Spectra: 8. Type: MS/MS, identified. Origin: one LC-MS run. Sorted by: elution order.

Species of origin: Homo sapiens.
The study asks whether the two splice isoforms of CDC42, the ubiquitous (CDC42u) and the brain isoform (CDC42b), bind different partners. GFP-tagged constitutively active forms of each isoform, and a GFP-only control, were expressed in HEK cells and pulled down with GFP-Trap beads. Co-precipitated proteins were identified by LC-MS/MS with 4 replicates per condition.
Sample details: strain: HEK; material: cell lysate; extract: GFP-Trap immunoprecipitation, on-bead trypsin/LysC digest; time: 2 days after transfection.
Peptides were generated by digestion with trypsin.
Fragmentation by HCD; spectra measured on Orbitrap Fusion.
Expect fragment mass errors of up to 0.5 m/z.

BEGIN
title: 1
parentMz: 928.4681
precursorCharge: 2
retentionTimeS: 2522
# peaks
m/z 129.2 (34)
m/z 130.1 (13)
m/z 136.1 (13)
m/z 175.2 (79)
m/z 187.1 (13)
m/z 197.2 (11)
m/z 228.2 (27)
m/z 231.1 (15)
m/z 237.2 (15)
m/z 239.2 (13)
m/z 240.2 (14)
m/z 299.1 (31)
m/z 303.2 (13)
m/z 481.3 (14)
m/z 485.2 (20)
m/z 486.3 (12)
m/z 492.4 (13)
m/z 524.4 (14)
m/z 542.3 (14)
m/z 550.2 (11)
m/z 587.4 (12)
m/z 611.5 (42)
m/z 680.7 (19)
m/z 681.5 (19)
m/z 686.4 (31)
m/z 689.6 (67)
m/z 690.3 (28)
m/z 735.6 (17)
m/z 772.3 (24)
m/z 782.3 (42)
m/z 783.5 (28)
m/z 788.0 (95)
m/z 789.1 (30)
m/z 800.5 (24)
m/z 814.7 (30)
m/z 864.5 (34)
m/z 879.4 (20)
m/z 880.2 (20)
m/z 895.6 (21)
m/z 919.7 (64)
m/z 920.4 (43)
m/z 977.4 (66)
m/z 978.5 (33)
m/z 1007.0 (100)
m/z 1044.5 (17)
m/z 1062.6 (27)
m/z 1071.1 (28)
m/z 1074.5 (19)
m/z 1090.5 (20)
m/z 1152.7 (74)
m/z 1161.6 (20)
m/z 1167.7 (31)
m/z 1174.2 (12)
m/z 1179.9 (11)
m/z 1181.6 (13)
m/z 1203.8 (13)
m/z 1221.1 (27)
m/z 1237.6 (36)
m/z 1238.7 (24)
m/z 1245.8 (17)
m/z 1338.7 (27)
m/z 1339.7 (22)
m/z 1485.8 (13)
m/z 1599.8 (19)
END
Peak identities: 175.2 y1 | 542.3 y4 | 920.4 y7 | 977.4 y8 | 1090.5 y9 | 1237.6 y10 | 1338.7 y11 | 1485.8 y12 | 1599.8 y13 | 800.5 y13^2 | 864.5 y14^2 | 879.4 b7 | 239.2 b2-H2O | 240.2 b2-NH3 | 919.7 p-H2O^2 | 136.1 immonium Y | 978.5 y8 isotope | 1238.7 y10 isotope | 1339.7 y11 isotope
Top hit: KQNFTFLGHIQTCYR [probable]
Observed mass: 1854.922 Da

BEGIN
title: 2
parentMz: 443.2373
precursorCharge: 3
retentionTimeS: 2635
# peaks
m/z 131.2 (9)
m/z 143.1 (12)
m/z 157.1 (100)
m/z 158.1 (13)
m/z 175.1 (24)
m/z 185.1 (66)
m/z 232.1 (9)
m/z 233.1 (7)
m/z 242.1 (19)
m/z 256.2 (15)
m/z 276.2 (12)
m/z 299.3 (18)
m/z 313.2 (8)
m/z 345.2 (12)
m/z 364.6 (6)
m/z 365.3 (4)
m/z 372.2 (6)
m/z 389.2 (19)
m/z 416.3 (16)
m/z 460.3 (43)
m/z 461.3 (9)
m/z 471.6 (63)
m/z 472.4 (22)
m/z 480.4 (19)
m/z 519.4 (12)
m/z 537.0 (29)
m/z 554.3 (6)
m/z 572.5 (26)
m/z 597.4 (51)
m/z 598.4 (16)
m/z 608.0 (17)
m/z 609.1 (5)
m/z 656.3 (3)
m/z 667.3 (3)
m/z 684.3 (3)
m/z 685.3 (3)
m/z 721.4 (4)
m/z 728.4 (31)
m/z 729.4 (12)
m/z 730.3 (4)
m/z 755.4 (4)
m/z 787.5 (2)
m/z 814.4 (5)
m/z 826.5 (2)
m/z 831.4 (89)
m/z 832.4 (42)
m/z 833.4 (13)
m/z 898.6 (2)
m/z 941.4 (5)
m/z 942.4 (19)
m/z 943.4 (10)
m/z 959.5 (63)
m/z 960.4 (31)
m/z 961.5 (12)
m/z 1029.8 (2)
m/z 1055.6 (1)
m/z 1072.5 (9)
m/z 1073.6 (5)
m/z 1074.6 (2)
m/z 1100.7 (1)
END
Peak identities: 175.1 y1 | 276.2 y2 | 389.2 y3 | 460.3 y4 | 597.4 y5 | 299.3 y5^2 | 728.4 y6 | 364.6 y6^2 | 831.4 y7 | 416.3 y7^2 | 959.5 y8 | 480.4 y8^2 | 1072.5 y9 | 537.0 y9^2 | 572.5 y10^2 | 608.0 y11^2 | 185.1 b2 | 256.2 b3 | 372.2 y3-NH3 | 814.4 y7-NH3 | 941.4 y8-H2O | 942.4 y8-NH3 | 157.1 a2 or y1-H2O | 461.3 y4 isotope | 598.4 y5 isotope | 729.4 y6 isotope | 832.4 y7 isotope | 943.4 y8-NH3 isotope | 960.4 y8 isotope | 1073.6 y9 isotope
Top hit: IAALQCMHALTR [probable]
Observed mass: 1326.690 Da

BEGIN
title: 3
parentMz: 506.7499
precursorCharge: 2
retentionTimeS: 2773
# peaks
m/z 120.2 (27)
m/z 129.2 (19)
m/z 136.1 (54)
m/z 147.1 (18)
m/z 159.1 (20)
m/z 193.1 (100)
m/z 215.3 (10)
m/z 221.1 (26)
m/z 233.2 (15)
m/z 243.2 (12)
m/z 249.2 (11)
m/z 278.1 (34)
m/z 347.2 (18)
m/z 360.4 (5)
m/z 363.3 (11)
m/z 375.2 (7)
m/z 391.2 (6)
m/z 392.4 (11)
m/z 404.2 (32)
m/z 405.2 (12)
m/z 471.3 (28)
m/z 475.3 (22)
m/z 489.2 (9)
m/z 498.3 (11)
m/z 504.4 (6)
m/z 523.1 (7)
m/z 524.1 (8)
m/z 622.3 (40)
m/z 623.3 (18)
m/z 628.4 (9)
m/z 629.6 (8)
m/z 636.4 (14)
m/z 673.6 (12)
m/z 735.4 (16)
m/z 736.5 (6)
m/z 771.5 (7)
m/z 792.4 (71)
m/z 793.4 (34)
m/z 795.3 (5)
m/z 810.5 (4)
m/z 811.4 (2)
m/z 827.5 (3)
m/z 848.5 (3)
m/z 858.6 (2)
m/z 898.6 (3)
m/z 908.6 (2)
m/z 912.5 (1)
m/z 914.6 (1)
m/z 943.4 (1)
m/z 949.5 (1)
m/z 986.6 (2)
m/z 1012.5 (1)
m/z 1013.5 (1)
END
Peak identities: 147.1 y1 | 347.2 y3 | 404.2 y4 | 475.3 y5 | 622.3 y6 | 735.4 y7 | 792.4 y8 | 221.1 b2 | 278.1 b3 | 391.2 b4 | 129.2 y1-H2O | 233.2 y2-NH3 | 848.5 b9-H2O | 193.1 a2 | 363.3 a4 | 120.2 immonium F | 136.1 immonium Y | 405.2 y4 isotope | 623.3 y6 isotope | 736.5 y7 isotope | 793.4 y8 isotope
Top hit: GYGLFAGPCK [probable]
Observed mass: 1011.485 Da

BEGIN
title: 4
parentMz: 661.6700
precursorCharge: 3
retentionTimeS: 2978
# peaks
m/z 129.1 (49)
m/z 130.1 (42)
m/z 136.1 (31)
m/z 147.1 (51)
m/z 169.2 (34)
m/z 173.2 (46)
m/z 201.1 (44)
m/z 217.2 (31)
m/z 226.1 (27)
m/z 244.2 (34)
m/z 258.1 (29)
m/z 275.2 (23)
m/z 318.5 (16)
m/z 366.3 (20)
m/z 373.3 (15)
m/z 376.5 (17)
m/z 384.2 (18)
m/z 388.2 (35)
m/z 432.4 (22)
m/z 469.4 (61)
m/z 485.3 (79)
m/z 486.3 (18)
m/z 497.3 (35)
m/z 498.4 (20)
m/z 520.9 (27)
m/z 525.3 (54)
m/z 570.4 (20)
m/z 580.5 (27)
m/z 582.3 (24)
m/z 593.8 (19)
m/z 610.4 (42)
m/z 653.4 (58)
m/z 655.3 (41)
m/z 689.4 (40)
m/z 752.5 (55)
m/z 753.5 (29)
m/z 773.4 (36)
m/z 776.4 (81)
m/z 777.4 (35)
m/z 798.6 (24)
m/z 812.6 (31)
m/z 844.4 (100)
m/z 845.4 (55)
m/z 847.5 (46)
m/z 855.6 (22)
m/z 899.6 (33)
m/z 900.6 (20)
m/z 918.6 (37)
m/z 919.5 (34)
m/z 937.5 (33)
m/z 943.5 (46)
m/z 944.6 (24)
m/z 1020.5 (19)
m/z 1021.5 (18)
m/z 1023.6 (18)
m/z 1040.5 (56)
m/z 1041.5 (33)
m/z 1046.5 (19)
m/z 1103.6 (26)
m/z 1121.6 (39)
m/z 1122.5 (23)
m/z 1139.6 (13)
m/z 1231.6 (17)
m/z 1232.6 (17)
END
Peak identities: 147.1 y1 | 275.2 y2 | 388.2 y3 | 525.3 y4 | 653.4 y5 | 752.5 y6 | 937.5 y8 | 469.4 y8^2 | 1040.5 y9 | 520.9 y9^2 | 1139.6 y10 | 812.6 y14^2 | 580.5 y15^3 | 497.3 b4 | 610.4 b5 | 773.4 b6 | 844.4 b7 | 943.5 b8 | 1046.5 b9 | 1103.6 b10 | 1231.6 b11 | 798.6 b14^2 | 129.1 y1-H2O | 258.1 y2-NH3 | 217.2 a2 | 582.3 a5 | 570.4 y10^2 or b15^3 | 136.1 immonium Y | 753.5 y6 isotope | 845.4 b7 isotope | 944.6 b8 isotope | 1041.5 y9 isotope | 1232.6 b11 isotope
Top hit: LMDHIYAVCGQVQHLQK [probable]
Observed mass: 1981.988 Da

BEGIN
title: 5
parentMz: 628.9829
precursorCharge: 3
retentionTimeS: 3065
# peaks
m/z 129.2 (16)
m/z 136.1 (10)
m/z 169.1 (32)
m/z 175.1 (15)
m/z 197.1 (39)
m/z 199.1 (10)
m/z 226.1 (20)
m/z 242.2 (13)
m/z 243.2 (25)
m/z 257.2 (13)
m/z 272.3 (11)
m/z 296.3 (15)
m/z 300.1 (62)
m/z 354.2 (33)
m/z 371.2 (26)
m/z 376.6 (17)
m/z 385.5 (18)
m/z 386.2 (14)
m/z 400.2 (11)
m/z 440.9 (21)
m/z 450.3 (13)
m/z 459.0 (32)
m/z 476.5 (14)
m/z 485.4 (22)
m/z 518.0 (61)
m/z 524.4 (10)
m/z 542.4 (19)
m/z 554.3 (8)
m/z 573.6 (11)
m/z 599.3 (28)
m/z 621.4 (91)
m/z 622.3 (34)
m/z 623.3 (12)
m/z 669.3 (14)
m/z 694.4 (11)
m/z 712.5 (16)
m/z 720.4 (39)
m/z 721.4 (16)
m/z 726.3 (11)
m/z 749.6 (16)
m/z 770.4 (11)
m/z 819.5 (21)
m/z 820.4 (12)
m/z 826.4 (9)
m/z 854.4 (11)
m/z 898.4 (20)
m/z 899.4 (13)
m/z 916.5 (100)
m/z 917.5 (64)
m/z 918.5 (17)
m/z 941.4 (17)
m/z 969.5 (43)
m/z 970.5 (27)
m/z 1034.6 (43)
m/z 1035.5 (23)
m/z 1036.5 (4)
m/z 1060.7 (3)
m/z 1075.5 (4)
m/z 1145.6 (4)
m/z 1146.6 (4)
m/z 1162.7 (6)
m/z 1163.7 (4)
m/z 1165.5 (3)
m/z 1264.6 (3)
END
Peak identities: 175.1 y1 | 621.4 y4 | 720.4 y5 | 819.5 y6 | 916.5 y7 | 459.0 y7^2 | 554.3 b5 | 669.3 b6 | 770.4 b7 | 898.4 b8 | 969.5 b9 | 485.4 b9^2 | 1165.5 b11 | 1264.6 b12 | 440.9 b8-H2O^2 | 242.2 a3 | 136.1 immonium Y | 622.3 y4 isotope | 721.4 y5 isotope | 820.4 y6 isotope | 899.4 b8 isotope | 917.5 y7 isotope | 970.5 b9 isotope
Top hit: DGPRQDTQAPVVPYWR [confident]
Cleavages seen: 9 of 15
Observed mass: 1883.927 Da

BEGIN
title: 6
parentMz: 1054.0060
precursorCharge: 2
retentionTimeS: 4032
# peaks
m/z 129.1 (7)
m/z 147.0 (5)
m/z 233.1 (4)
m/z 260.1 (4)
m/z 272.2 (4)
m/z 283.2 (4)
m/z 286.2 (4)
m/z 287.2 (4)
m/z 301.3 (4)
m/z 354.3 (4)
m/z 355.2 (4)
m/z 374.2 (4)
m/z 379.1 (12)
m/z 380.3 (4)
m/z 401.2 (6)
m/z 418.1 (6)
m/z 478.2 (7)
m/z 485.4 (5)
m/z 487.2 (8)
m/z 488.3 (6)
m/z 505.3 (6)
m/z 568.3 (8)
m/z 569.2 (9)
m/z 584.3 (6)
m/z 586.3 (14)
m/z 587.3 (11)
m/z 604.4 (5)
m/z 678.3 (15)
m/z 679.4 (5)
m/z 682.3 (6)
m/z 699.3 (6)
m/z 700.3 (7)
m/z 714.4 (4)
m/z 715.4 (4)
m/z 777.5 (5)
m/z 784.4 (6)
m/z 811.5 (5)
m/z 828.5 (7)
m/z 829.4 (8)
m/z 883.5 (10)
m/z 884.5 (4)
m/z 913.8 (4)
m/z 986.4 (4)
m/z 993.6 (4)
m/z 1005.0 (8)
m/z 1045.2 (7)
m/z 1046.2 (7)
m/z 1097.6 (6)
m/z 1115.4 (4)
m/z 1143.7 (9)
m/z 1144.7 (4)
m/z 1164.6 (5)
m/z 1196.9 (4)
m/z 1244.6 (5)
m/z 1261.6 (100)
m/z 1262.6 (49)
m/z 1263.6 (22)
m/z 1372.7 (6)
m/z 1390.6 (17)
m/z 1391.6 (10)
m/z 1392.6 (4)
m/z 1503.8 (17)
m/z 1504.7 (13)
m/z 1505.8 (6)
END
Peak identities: 147.0 y1 | 379.1 y3 | 478.2 y4 | 678.3 y6 | 777.5 y7 | 1164.6 y11 | 1261.6 y12 | 1390.6 y13 | 1503.8 y14 | 233.1 b2 | 418.1 b4 | 505.3 b5 | 604.4 b6 | 129.1 y1-H2O | 1244.6 y12-NH3 | 1372.7 y13-H2O | 286.2 b3-H2O | 401.2 b4-NH3 | 487.2 b5-H2O | 586.3 b6-H2O | 699.3 b7-H2O | 700.3 b7-NH3 | 828.5 b8-H2O | 829.4 b8-NH3 | 1045.2 p-H2O^2 | 380.3 y3 isotope | 679.4 y6 isotope | 1262.6 y12 isotope | 1391.6 y13 isotope | 1504.7 y14 isotope
Top hit: MTANSVLEPGNSEVSLVCEK [probable]
Observed mass: 2105.997 Da

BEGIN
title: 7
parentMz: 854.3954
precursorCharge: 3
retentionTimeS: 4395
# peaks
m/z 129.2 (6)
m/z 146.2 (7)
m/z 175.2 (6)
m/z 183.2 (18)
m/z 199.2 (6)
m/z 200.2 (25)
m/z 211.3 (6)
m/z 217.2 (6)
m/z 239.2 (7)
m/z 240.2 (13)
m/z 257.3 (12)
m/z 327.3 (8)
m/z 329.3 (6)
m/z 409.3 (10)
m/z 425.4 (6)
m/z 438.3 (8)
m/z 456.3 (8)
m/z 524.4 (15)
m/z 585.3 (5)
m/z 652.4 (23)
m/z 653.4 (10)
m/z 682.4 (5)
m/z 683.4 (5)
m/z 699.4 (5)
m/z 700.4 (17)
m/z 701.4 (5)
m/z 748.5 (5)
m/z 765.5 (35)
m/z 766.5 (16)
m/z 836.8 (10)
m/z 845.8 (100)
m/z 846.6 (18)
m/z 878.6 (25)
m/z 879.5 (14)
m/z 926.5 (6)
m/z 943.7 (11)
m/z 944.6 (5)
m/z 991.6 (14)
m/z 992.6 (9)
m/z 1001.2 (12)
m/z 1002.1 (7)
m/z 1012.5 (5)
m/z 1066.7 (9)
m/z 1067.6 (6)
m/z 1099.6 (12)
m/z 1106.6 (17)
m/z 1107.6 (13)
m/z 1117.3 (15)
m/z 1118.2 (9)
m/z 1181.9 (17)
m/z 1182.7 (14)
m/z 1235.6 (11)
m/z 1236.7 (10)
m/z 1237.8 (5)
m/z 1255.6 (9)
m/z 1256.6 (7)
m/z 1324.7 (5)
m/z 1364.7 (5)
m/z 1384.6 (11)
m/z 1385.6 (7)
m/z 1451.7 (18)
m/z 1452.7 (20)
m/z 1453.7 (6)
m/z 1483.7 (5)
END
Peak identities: 1012.5 y8 | 1099.6 y9 | 1255.6 y11 | 1384.6 y12 | 1483.7 y13 | 943.7 y17^2 | 1001.2 y18^2 | 1066.7 y19^2 | 1117.3 y20^2 | 1181.9 y21^2 | 200.2 b2 | 329.3 b3 | 682.4 b13^2 | 129.2 y1-H2O | 183.2 b2-NH3 | 1256.6 y11 isotope | 1385.6 y12 isotope
Top hit: AQETMDSLAMVEGVSSCQDLYRK [probable]
Observed mass: 2560.164 Da

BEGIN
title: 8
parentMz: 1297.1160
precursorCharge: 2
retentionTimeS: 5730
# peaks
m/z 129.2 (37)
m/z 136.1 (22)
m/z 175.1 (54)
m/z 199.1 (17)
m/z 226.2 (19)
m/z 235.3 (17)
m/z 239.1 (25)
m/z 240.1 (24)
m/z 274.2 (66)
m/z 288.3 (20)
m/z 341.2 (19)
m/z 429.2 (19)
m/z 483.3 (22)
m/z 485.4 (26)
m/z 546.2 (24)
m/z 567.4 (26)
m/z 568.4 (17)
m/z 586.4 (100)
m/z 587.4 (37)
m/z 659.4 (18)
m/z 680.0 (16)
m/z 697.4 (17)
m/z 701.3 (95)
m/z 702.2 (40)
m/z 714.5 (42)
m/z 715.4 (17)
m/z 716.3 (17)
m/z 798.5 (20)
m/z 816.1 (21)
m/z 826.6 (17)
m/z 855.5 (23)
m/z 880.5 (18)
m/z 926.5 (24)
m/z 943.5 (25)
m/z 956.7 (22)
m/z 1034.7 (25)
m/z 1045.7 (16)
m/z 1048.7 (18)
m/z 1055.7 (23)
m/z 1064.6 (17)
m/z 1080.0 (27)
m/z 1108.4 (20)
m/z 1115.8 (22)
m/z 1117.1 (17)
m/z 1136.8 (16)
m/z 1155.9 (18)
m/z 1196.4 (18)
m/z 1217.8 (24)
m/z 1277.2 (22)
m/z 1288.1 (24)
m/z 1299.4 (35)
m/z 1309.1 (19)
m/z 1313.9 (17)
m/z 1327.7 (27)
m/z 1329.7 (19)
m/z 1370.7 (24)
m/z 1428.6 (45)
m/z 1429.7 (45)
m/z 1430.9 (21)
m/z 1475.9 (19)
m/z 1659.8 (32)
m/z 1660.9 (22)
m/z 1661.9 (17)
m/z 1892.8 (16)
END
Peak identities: 175.1 y1 | 274.2 y2 | 701.3 y6 | 1115.8 y18^2 | 235.3 b2 | 943.5 b7 | 1892.8 b15 | 483.3 y4-NH3 | 798.5 y7-H2O | 926.5 b7-NH3 | 1288.1 p-H2O^2 | 702.2 y6 isotope
Top hit: YAEYFLRPMLQYVCDNSPEVR [probable]
Observed mass: 2592.217 Da